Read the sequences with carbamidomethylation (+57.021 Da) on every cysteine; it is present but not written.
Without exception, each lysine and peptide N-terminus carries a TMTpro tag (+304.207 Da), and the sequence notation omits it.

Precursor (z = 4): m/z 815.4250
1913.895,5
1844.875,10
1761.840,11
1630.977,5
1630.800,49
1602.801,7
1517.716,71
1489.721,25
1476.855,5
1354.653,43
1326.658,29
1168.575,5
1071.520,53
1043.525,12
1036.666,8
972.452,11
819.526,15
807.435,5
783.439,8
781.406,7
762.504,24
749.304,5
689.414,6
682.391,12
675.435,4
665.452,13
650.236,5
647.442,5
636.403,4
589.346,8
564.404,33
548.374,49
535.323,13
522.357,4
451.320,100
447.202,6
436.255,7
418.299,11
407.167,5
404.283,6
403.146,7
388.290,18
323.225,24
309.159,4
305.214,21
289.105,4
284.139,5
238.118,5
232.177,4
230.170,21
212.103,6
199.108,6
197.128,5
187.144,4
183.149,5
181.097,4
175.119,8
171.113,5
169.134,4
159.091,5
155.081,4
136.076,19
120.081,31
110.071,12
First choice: Q[Ammonia-loss]GTHCTVPWYIMTSEFTLGPTIK (0.70)
Peak identities: 110.071 = imm. H; 120.081 = imm. F; 136.076 = imm. Y; 155.081 = GP internal; 159.091 = imm. W; 169.134 = VP-CO internal; 171.113 = LG internal; 181.097 = PT-H2O internal; 197.128 = VP internal; 199.108 = PT internal; 284.139 = PW internal; 305.214 = cleaved tag; 447.202 = PWY internal; 451.320 = y1+; 564.404 = y2+; 647.442 = y3-H2O+; 665.452 = y3+; 762.504 = y4+; 819.526 = y5+; 972.452 = b6+; 1043.525 = a7+; 1071.520 = b7+; 1168.575 = b8+; 1326.658 = a9+; 1354.653 = b9+; 1489.721 = a10+; 1517.716 = b10+; 1602.801 = a11+; 1630.800 = b11+; 1761.840 = b12+; 1844.875 = b13-H2O+

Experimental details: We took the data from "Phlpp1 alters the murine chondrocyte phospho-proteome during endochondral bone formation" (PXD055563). The specimen is from Mus musculus. Recorded for this sample: material: chondrocytes; extract: total protein (unenriched); fraction: 07. Proteins were cut into peptides with trypsin. Note that the instrument was Orbitrap Fusion Lumos.